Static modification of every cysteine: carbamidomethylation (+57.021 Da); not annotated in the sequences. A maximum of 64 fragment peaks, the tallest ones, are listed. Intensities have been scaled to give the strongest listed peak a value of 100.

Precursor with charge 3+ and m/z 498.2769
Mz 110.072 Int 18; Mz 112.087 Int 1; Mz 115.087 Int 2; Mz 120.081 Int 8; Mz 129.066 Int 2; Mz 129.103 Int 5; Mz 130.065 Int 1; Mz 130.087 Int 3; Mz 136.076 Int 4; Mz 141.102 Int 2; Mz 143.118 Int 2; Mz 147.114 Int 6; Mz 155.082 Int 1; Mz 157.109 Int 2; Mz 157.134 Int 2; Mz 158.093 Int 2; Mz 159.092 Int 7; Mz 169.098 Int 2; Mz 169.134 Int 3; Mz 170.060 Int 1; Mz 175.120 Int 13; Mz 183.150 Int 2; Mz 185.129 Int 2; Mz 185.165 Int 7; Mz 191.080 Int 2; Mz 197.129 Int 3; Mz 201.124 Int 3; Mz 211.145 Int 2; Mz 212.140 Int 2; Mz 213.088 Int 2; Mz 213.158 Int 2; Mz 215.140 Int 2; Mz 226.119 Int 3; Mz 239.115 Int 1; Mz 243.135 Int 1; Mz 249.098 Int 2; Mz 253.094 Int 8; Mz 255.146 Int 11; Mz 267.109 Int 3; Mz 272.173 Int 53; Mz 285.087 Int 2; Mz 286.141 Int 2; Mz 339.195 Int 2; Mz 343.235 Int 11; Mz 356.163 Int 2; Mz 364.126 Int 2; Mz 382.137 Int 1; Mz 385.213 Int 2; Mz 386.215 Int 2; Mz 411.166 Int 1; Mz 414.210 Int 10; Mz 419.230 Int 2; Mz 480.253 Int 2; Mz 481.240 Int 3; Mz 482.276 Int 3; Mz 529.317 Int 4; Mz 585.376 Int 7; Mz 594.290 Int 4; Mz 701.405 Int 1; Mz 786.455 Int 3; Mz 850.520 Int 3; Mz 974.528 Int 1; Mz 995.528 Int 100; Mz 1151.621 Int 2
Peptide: LVEHDISGIWPVK [0.99]
Cleavages seen: 7 of 12
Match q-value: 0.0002
Protein: Lysine--tRNA ligase (lysX1, A0ABY3YUJ0)
Neutral mass: 1491.809 Da
Labelled peaks: 147.114 -> y1, 343.235 -> y3, 529.317 -> y4, 786.455 -> y7, 1151.621 -> y10, 213.158 -> b2, 594.290 -> b5, 129.103 -> y1-H2O, 130.087 -> y1-NH3, 385.213 -> y7-NH3^2, 185.165 -> a2, 110.072 -> imm H, 159.092 -> imm W

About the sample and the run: The biological source of the sample is Streptomyces rimosus subsp. rimosus. Conditions of this sample: material: cells. Enzyme used for proteolysis: trypsin. Instrument of acquisition: Q Exactive HF. These are deconvoluted peaks, so an ion of higher charge, the precursor included, can appear at its 1+ m/z.